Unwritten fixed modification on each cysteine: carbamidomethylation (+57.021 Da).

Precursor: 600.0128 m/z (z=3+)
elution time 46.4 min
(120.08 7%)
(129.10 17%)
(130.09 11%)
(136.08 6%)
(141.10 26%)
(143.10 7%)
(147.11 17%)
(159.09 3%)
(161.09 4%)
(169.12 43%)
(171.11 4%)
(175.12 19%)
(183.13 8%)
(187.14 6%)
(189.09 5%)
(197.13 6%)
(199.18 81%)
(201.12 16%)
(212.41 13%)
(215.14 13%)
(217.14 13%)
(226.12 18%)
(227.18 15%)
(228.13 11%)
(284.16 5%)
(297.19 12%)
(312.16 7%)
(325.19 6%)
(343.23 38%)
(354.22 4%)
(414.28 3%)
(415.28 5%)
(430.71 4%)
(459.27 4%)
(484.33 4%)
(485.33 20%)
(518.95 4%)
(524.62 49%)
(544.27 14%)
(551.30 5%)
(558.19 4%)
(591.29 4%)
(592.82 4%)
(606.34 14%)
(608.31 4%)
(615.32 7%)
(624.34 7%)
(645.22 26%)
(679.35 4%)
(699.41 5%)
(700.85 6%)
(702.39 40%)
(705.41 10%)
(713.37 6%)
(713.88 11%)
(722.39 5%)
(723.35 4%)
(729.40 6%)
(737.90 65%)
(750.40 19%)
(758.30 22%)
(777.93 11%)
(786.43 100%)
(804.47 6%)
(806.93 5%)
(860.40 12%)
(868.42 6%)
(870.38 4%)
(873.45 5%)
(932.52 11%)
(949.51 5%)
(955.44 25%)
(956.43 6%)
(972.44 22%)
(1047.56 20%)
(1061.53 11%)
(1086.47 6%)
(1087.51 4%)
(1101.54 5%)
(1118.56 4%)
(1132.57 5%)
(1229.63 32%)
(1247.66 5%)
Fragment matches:
147.11: y1
343.23: y3
699.41: y6
949.51: y8
1247.66: y11
624.34: y11^2
702.39: y13^2
737.90: y14^2
786.43: y15^2
524.62: y15^3
227.18: b2
129.10: y1-18
130.09: y1-17
729.40: y14-17^2
777.93: y15-17^2
199.18: a2
226.12: int(PAG)
228.13: int(AGV)
325.19: int(PAGV)
Ranking:
#1 LIPAGVGLQIDNNKPVK plus a sodium ion in place of a proton (+21.982 Da), site not determined [0.90]
From protein: Invasion associated locus B family protein (BruAb2_0649, Q577X4)
Protein positions: 89-105
Measured neutral mass: 1797.017 Da

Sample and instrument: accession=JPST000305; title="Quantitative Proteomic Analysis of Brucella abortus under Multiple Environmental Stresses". The analysed material came from Brucella abortus. Conditions of this sample: strain: 104-M; material: cells. Proteolytic enzyme: trypsin. MS used: Q Exactive.